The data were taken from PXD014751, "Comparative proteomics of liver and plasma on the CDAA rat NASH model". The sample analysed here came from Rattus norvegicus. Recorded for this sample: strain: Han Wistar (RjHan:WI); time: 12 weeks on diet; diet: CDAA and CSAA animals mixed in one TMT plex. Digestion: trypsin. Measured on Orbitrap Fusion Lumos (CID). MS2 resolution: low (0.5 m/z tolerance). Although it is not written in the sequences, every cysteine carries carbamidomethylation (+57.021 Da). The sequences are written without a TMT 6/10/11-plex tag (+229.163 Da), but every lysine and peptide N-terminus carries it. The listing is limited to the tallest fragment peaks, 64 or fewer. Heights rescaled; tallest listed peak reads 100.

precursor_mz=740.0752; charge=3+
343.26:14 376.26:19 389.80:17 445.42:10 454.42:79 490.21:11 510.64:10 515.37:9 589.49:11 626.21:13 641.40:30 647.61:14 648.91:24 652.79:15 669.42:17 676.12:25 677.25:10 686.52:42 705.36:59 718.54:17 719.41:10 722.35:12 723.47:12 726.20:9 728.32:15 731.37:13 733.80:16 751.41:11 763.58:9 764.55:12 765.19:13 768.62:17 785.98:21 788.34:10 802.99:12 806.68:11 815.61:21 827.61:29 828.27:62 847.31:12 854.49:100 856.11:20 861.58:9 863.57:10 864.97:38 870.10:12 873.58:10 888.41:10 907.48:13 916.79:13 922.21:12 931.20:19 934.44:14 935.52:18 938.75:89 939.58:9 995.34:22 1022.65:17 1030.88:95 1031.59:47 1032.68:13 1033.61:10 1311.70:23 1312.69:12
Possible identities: {"IFVEESVYDEFVRK": "99%"}
Monoisotopic mass: 2217.2087 Da | Precursor error: -2.2 ppm | Share of listed intensity explained: 34% | Taxon: Rattus norvegicus | Observed mass: 2217.204 Da | Residues whose order the peaks leave open: V7-Y8, E10-R13
Labelled peaks:
938.75,y13++
454.42,y5++
686.52,y9++
864.97,y12++
1311.70,b9
815.61,y11++
376.26,y1
1022.65,y6
718.54,b4
647.61,b9-H2O++
934.44,b6
343.26,b1
907.48,y5
626.21,y13+++
1312.69,b9 isotope
922.21,b13++
490.21,b2
589.49,b3
719.41,b4 isotope
515.37,y2-NH3